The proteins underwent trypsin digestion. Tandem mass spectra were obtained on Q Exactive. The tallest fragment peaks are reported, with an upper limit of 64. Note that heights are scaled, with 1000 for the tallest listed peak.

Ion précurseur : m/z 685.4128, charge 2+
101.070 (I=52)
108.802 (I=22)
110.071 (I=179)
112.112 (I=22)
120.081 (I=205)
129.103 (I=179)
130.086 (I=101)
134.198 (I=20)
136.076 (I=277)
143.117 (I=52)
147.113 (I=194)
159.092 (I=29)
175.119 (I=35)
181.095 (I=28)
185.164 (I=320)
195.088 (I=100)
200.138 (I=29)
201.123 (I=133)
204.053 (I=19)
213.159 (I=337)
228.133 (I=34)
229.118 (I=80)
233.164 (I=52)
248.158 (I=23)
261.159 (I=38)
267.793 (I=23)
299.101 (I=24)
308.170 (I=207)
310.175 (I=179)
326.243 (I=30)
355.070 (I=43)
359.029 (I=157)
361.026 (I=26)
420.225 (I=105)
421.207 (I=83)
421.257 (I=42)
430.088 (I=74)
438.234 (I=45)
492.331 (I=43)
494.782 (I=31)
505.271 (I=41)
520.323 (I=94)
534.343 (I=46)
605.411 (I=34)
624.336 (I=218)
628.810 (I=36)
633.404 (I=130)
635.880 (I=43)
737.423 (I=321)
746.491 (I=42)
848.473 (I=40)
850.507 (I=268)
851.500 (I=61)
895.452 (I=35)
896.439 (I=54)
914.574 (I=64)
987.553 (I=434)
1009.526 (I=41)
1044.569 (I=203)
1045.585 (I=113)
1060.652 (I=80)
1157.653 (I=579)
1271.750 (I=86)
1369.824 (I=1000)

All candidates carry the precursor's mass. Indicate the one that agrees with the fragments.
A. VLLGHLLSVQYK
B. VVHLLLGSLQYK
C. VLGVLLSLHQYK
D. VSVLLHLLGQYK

Final answer: A, VLLGHLLSVQYK.

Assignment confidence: near certain, 99%
What each peak is: 147.113 [y1]; 310.175 [y2]; 438.234 [y3]; 624.336 [y5]; 737.423 [y6]; 850.507 [y7]; 987.553 [y8]; 1044.569 [y9]; 1157.653 [y10]; 635.880 [y11²⁺]; 213.159 [b2]; 326.243 [b3]; 520.323 [b5]; 633.404 [b6]; 746.491 [b7]; 1060.652 [b10]; 129.103 [y1-H2O]; 130.086 [y1-NH3]; 420.225 [y3-H2O]; 421.207 [y3-NH3]; 914.574 [b9-H2O]; 185.164 [a2]; 492.331 [a5]; 605.411 [a6]; 1369.824 [p]; 195.088 [int(GH)]; 200.138 [int(VQ-CO)]; 201.123 [int(LS)]; 228.133 [int(VQ)]; 308.170 [int(LGH)]; 421.257 [int(LLGH)]; 101.070 [imm(Q)]; 110.071 [imm(H)]; 136.076 [imm(Y)]